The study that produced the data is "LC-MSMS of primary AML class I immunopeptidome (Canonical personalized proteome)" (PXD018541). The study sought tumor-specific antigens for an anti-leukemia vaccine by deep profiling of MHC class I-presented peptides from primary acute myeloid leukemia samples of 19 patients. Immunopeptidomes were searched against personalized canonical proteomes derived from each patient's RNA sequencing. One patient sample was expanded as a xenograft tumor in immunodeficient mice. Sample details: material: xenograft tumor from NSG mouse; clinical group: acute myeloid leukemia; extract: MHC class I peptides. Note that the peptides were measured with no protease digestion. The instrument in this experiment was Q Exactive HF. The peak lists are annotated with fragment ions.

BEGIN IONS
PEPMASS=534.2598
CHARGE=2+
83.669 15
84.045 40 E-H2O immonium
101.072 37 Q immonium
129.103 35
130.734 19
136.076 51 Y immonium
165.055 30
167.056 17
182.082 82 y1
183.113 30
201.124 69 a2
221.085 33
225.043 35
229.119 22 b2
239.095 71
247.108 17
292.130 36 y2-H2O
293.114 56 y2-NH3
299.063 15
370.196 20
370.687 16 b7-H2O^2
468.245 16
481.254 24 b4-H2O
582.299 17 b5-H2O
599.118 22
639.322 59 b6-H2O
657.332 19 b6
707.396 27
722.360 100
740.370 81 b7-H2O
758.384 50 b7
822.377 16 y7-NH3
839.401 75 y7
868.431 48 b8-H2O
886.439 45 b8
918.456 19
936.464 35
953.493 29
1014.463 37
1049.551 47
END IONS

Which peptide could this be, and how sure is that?
EVNRTGTQY
Posterior probability: 0.99